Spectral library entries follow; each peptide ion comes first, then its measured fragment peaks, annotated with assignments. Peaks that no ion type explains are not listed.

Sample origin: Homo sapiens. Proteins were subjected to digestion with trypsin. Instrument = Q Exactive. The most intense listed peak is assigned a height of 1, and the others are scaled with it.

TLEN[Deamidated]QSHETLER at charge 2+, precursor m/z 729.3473
```text
(1243.548,1.00) y10
(187.144,0.52) a2
(871.427,0.39) y7
(784.388,0.33) y6
(1114.513,0.33) y9
(1225.538,0.27) y10-H2O
(647.335,0.24) y5
(175.118,0.22) y1
(215.138,0.22) b2
(557.761,0.18) y9++
(999.477,0.17) y8
(518.292,0.16) y4
(1356.620,0.14) y11
(982.455,0.12) y8-NH3
(720.325,0.08) parent-H2O++
(244.091,0.06) N[Deamidated]Q internal
(811.342,0.04) b7
(344.178,0.04) b3
(1339.616,0.03) y11-NH3
(491.238,0.03) y8-H2O++
(459.205,0.03) b4
(549.252,0.02) y9-NH3++
(1024.428,0.02) b9-NH3
(417.241,0.02) y3
(392.699,0.02) y6++
(1226.523,0.02) y10-NH3
```
Estimated confidence: secure, 99%